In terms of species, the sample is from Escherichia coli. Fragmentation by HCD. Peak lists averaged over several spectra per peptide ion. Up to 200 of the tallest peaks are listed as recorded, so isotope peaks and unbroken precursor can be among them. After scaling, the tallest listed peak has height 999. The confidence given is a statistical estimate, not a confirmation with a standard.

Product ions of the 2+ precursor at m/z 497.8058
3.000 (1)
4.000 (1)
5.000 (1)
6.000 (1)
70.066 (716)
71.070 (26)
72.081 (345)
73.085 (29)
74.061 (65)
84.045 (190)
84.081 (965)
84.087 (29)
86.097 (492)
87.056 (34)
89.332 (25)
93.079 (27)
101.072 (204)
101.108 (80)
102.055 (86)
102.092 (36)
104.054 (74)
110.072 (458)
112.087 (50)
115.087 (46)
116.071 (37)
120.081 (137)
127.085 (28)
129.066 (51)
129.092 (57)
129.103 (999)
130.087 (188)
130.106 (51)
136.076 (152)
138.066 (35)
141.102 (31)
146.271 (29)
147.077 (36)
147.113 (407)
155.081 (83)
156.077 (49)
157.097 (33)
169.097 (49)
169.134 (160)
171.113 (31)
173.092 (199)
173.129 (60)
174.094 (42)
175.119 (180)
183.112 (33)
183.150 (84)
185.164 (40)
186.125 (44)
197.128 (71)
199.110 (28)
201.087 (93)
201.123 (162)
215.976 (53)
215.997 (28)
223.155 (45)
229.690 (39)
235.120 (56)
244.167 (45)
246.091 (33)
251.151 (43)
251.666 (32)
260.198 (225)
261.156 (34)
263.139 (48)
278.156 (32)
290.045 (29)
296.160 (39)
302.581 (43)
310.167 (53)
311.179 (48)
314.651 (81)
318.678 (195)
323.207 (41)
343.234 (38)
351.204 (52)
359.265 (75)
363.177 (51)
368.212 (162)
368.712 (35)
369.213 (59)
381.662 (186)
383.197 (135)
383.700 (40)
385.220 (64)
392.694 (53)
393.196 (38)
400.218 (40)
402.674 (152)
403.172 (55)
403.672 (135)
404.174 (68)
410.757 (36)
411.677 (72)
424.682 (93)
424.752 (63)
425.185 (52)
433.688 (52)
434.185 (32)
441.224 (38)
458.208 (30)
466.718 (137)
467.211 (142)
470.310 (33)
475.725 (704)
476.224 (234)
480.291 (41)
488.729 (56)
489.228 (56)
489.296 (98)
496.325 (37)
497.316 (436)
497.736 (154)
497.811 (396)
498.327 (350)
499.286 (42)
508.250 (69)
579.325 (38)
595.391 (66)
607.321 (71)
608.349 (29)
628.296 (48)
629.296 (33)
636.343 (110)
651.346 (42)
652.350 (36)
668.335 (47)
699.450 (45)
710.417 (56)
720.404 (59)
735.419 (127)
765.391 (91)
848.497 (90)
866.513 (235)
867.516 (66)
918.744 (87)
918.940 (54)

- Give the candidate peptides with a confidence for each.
  1) KGVDVHVLK | very high, 99%

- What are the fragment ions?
  imm. V	72.081
imm. V iso1	73.085
imm. K-NH3	84.081
imm. L/I	86.097
a1	101.108
imm. H	110.072
y1-H2O	129.103
y1-NH3	130.087
y1-H2O iso1	130.106
y1	147.113
b2-NH3	169.097
b2	186.125
y2	260.198
b6-NH3(2+)	310.167
b6(2+)	318.678
y3	359.265
b7(2+)	368.212
b7(2+) iso1	368.712
b4-NH3	383.197
b4	400.218
b8(2+)	424.752
p-NH3(2+)	489.296
p(2+)	497.811
y5	595.391
a6	608.349
b6	636.343
y6	710.417
b7	735.419
b8	848.497
y8	866.513
y8 iso1	867.516

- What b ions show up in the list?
  b2, b4, b6, b7 and b8.

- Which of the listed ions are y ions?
  y1, y2, y3, y5, y6 and y8.